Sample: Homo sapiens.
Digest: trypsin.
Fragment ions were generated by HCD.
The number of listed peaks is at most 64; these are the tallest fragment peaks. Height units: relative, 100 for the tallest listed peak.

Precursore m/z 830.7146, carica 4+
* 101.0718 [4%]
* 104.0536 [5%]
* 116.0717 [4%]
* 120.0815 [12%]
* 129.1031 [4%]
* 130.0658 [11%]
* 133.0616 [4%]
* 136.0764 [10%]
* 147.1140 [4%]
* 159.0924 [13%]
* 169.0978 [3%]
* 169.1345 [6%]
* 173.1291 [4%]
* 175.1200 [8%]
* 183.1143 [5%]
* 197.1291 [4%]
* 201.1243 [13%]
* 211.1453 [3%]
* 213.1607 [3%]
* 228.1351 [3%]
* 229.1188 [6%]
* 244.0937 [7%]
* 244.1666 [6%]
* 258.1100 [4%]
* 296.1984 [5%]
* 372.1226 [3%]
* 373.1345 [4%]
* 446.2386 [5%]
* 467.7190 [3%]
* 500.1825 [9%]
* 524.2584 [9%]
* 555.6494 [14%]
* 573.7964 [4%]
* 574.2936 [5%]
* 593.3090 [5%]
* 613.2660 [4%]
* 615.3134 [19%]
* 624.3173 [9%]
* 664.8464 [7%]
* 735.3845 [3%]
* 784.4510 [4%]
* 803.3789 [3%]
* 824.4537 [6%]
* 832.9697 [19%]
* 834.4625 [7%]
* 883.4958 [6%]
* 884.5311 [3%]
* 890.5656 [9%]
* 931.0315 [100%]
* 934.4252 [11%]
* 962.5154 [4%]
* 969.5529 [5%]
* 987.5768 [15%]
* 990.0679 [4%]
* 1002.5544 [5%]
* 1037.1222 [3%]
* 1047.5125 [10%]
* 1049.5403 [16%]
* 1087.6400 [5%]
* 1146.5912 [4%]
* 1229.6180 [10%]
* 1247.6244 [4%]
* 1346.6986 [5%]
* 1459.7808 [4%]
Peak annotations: y1 at 175.1200 | y15^2 at 784.4510 | y16^2 at 832.9697 | y16^3 at 555.6494 | y18^2 at 931.0315 | y19^2 at 987.5768 | y20^2 at 1037.1222 | y21^2 at 1087.6400 | b6 at 803.3789 | b7 at 934.4252 | b7^2 at 467.7190 | b8 at 1047.5125 | b8^2 at 524.2584 | b9 at 1146.5912 | b9^2 at 573.7964 | b10 at 1247.6244 | b10^2 at 624.3173 | b11 at 1346.6986 | b12 at 1459.7808 | y16-17^2 at 824.4537 | b10-18 at 1229.6180 | b10-18^2 at 615.3134 | b11-18^2 at 664.8464 | internal PA at 169.0978 | internal PV-28 at 169.1345 | internal VT-28 at 173.1291 | internal VT-18 at 183.1143 | internal PV at 197.1291 | internal VT at 201.1243 | internal LP at 211.1453 | internal IV at 213.1607 | immonium Q at 101.0718 | immonium M at 104.0536 | immonium Y at 136.0764 | immonium W at 159.0924 | b9^2 M+1 at 574.2936
Possible peptides:
  YARPEWMIVTVLPVPPLSVRPAVVMQGSAR, probability 0.90
Backbone bonds with an ion: 10 of 29
Observed mass: 3318.829 Da